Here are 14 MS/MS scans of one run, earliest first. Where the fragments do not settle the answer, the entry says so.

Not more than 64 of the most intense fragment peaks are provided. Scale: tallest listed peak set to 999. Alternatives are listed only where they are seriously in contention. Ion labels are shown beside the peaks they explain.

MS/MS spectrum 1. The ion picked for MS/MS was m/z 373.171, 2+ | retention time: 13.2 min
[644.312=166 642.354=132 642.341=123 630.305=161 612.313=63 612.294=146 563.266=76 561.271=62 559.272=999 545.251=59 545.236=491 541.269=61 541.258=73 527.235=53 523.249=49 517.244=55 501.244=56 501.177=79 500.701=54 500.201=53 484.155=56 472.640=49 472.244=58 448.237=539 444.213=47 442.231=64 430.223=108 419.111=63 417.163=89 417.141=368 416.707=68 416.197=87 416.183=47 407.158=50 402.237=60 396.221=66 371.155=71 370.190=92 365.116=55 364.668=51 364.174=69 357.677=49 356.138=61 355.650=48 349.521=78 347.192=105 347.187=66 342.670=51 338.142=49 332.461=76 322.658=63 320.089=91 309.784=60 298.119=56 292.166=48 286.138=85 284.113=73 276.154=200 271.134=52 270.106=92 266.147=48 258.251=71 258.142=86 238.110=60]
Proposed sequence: not identified

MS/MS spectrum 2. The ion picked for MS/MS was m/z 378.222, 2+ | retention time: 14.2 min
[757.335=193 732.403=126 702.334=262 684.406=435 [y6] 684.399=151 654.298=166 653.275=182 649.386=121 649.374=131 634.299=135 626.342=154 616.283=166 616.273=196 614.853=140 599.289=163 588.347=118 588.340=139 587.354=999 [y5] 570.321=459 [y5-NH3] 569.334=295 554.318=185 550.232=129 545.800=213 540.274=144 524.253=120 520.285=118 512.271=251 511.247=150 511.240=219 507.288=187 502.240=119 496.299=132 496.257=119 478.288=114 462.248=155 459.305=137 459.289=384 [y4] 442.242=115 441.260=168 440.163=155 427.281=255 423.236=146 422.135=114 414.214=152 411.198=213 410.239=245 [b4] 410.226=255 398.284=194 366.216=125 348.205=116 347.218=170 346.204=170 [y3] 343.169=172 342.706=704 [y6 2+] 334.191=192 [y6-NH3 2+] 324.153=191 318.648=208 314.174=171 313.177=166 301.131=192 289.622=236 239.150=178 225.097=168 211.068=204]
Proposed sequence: APQIAQK
Reliability: 0.55

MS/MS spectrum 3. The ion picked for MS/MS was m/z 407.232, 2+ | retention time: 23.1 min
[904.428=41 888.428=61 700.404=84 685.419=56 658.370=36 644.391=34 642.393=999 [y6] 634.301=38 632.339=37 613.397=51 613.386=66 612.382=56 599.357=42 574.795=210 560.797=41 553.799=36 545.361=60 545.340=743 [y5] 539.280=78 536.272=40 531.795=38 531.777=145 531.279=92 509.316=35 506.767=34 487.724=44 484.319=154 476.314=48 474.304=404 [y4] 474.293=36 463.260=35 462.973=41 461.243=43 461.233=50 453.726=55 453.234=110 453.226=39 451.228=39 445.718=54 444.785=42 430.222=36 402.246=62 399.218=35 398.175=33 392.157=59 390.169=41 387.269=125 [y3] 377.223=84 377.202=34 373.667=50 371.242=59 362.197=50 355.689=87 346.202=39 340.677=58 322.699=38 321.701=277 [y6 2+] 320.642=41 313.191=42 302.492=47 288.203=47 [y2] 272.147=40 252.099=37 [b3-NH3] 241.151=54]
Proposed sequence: GNPASVIR
Reliability: 0.90
Molecular formula: C34H60N12O11
Source protein: Carnitine operon protein CaiE (NEF87_002814, A0ABY6HVQ0)

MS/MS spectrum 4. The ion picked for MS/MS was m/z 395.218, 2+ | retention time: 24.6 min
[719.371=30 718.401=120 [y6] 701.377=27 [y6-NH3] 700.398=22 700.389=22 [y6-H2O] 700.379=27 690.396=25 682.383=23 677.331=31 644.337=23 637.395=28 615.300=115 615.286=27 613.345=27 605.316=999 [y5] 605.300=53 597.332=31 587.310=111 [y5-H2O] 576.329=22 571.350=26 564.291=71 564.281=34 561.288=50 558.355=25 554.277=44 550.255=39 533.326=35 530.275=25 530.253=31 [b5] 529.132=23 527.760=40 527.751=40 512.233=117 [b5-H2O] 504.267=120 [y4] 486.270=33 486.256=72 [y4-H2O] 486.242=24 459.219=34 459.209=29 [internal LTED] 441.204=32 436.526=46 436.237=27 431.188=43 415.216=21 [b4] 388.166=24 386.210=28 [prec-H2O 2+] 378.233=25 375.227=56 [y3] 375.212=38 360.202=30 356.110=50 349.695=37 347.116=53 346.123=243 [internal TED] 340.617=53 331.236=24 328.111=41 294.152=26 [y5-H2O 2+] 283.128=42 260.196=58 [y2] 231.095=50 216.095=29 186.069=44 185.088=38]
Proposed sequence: ALTEDLK
Reliability: 0.90
Molecular formula: C34H60N8O13
Source protein: Asparagine--tRNA ligase (NEF87_004514, A0ABY6I088)

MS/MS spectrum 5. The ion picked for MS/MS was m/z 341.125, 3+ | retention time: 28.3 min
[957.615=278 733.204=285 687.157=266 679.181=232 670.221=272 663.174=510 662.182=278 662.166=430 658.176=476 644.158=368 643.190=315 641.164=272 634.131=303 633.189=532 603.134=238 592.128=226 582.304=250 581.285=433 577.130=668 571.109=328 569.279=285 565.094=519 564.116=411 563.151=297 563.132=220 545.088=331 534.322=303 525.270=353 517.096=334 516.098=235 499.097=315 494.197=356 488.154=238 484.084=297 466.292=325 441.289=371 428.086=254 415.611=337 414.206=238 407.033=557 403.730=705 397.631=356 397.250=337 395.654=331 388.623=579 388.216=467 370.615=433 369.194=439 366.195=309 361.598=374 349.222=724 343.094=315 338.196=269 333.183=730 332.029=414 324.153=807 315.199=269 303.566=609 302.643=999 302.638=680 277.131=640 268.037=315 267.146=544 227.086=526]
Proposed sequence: none found

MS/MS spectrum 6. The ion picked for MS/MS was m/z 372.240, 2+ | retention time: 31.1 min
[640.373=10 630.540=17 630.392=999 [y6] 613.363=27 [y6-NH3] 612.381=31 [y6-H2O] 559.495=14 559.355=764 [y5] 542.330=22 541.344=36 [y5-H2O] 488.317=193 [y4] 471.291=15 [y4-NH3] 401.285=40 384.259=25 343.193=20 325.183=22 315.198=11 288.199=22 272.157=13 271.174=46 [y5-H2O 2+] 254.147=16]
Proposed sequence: LAAEVLK
Reliability: 0.45

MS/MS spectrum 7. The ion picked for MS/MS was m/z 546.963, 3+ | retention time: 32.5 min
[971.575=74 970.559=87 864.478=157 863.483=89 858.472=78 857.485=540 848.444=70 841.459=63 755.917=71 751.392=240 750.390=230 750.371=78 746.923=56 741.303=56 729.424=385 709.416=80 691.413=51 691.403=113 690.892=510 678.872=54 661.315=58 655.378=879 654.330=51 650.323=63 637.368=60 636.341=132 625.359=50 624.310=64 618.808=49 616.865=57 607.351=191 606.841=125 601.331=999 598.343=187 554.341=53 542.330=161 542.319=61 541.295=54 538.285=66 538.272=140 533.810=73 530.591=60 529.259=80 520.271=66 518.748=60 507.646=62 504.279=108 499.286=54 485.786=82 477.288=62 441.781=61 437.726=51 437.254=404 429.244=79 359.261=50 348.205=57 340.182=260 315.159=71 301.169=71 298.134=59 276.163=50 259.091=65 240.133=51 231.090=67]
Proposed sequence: unknown

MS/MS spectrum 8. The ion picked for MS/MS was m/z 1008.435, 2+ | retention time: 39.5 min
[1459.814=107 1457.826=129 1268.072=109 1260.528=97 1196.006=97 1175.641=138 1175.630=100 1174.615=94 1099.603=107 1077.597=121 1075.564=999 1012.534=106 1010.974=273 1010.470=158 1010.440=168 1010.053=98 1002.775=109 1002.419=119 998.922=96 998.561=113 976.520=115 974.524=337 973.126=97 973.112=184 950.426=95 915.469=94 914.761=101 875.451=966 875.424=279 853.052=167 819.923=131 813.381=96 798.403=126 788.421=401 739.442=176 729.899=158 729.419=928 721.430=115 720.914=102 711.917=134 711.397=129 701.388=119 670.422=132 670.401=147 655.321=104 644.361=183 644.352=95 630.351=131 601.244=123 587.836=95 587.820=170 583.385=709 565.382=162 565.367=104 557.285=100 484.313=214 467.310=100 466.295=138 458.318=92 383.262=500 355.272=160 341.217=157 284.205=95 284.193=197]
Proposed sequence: unknown

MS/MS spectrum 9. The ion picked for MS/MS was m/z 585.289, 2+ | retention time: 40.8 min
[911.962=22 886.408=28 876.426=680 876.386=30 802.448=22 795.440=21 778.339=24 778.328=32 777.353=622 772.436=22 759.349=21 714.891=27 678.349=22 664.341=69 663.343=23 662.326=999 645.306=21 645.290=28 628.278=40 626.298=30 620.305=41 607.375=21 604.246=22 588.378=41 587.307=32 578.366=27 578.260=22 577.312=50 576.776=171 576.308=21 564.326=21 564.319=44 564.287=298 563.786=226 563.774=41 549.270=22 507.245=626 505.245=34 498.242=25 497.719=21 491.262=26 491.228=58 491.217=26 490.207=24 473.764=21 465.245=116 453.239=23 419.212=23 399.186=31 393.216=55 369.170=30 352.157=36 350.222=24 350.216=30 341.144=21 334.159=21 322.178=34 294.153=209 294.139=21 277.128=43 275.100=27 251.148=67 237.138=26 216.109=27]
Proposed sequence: none found

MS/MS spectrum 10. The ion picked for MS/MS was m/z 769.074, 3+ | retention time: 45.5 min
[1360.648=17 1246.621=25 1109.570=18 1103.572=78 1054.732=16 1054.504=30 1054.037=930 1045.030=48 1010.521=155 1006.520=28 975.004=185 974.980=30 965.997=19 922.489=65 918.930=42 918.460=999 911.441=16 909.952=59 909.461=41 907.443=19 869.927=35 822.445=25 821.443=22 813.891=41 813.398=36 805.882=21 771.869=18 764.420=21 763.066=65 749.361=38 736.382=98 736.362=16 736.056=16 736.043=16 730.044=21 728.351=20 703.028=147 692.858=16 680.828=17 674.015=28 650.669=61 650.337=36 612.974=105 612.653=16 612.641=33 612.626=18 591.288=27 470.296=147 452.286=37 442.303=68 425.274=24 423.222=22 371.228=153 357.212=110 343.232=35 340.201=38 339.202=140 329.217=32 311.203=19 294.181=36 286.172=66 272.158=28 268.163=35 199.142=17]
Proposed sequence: not identified

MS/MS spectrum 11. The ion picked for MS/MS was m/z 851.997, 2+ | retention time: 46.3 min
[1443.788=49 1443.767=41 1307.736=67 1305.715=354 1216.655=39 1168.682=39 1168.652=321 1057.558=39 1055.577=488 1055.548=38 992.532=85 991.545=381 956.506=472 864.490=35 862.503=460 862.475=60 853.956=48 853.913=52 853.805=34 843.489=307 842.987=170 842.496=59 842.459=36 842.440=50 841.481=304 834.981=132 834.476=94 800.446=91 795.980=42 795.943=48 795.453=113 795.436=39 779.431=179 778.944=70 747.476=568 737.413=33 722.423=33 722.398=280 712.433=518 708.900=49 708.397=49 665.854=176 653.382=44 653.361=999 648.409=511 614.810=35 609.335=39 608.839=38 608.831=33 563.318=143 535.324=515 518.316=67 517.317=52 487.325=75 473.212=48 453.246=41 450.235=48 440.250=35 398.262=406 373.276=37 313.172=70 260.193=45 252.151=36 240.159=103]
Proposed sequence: no confident match

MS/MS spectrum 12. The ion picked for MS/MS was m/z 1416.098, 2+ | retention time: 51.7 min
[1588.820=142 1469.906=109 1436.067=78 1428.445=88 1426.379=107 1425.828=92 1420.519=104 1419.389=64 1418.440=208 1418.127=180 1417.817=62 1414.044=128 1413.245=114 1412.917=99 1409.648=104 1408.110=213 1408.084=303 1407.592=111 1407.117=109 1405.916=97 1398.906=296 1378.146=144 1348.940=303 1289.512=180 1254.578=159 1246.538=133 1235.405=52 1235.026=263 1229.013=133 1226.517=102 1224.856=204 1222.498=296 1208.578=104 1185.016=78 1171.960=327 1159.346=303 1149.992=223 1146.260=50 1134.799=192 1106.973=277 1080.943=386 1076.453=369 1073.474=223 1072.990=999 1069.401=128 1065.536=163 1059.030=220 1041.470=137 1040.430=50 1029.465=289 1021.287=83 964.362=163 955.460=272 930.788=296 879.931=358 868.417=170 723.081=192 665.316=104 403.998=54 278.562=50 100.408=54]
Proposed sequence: none found

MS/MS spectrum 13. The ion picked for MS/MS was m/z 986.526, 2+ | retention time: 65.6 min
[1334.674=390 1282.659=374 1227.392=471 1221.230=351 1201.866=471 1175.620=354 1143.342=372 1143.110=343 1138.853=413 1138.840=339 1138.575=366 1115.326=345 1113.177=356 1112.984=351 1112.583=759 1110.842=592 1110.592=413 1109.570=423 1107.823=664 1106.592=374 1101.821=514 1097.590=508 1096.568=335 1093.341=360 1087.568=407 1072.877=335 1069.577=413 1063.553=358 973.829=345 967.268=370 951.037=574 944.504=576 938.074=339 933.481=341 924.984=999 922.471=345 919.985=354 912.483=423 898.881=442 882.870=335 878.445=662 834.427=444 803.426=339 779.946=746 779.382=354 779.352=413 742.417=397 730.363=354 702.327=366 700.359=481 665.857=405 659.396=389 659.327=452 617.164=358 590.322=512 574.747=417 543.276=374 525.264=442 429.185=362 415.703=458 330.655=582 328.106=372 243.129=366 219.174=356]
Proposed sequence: not identified

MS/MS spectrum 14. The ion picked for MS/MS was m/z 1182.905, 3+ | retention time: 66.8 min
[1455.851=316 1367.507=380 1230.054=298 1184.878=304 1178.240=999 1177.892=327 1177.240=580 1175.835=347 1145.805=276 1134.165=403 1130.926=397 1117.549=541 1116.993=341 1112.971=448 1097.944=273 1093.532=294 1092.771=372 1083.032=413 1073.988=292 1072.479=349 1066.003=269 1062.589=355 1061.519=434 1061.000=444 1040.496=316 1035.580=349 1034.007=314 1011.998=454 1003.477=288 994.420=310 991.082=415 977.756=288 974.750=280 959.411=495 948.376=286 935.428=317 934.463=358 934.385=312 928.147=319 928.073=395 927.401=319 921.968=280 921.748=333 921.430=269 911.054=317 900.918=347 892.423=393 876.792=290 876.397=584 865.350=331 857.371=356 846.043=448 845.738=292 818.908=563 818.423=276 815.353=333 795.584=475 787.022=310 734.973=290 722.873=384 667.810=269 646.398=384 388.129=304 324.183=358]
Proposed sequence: no reliable match

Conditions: In terms of species, the sample is from Candidatus Lokiarchaeum ossiferum. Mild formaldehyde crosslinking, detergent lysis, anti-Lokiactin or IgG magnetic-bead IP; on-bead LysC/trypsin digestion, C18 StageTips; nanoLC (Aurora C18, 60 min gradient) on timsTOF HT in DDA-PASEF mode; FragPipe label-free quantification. Experimental condition: material: formaldehyde-crosslinked cell lysate; treatment: IgG beads (control); extract: immunoprecipitation, on-bead digest. The enzyme used for digestion was trypsin. The mass spectrometer was timsTOF HT.